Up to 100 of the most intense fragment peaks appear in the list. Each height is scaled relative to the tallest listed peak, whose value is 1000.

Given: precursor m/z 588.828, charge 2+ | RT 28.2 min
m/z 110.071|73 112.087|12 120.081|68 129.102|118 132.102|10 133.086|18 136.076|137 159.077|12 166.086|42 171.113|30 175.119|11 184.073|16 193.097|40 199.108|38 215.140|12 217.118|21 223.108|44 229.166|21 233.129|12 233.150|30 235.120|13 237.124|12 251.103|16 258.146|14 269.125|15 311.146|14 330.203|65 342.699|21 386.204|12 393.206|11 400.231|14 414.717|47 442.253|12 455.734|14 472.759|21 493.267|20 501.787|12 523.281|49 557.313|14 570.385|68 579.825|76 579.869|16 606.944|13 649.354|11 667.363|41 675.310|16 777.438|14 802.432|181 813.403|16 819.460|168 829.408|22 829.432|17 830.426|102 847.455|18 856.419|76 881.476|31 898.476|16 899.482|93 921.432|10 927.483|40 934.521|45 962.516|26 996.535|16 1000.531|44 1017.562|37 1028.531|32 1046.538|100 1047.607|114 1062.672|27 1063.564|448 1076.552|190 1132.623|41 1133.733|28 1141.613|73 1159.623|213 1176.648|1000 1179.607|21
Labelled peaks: 112.087 = immonium R-NH3; 132.102 = y1; 136.076 = immonium Y; 215.140 = y2-H2O; 233.150 = y2; 269.125 = b2-NH3; 330.203 = y3; 342.699 = b5^2; 442.253 = b3; 472.759 = b7^2; 493.267 = y4; 523.281 = b8^2; 579.825 = precursor-H2O^2; 667.363 = b5-NH3; 819.460 = a6; 830.426 = b6-NH3; 847.455 = b6; 927.483 = b7-NH3; 1028.531 = b8-NH3; 1047.607 = y8; 1176.648 = precursor
Potential peptides:
  ERRKNYPTL, 0.99
Molecular formula: C51H85N17O15
Calculated monoisotopic mass: 1175.6411 Da
Cleavages seen: 6 of 8
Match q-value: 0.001
From protein: FMR1-interacting protein NUFIP1 (NUFIP1, Q9UHK0)
Protein positions: 242-250
Taxon: Homo sapiens
Order taken from the database: K4-N5

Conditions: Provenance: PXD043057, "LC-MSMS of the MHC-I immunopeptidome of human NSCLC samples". The sample was prepared from Homo sapiens. Sample conditions: material: lung tumor tissue; clinical group: non-small cell lung carcinoma; extract: MHC class I immunoprecipitation (W6/32), eluted peptides. The samples were not digested with a protease. Measured on orbitrap.